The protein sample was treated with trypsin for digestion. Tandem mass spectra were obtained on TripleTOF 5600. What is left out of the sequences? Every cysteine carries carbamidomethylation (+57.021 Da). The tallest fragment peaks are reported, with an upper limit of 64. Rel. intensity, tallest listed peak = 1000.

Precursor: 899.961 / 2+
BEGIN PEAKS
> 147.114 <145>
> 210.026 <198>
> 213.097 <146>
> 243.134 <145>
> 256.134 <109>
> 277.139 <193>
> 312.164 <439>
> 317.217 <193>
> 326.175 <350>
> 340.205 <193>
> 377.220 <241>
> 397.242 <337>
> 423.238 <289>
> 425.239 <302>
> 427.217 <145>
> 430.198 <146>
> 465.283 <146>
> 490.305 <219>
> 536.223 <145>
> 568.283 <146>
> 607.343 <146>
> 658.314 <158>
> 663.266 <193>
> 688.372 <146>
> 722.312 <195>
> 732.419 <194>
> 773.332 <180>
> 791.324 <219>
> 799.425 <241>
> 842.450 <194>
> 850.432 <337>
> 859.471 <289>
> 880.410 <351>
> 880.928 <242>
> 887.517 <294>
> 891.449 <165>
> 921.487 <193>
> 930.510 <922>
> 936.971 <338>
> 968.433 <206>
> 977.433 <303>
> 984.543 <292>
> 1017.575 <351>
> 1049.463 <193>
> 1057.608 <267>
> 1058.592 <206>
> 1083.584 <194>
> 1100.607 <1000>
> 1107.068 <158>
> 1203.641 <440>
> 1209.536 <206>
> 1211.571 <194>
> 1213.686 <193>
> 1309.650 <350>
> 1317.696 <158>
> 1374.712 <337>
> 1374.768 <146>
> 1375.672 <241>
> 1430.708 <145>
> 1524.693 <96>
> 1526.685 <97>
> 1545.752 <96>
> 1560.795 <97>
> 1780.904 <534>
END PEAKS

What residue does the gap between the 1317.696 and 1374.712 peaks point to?
The match is glycine (G): gap 57.016, residue mass 57.021.

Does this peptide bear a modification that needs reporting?
No.

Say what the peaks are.
y1 = 147.11; y3 = 377.22; y4 = 490.31; y6 = 732.42; y9 = 1017.58; y11 = 1203.64; y12 = 1317.70; y13 = 1374.71; y16²⁺ = 850.43; b4 = 425.24; b10 = 968.43; b13 = 1309.65; precursor-NH3²⁺ = 891.45; internal PDI = 326.18

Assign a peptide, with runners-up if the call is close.
VPDIGNGEGEVIELMVK
Probability: 90%

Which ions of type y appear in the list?
y1, y3, y4, y6, y9, y11, y12, y13 and y16.

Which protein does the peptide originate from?
Acetyltransferase component of pyruvate dehydrogenase complex (SAMN05444065_105163, A0AB38BRV7), residues 7 to 23 (shared; other genes: 7).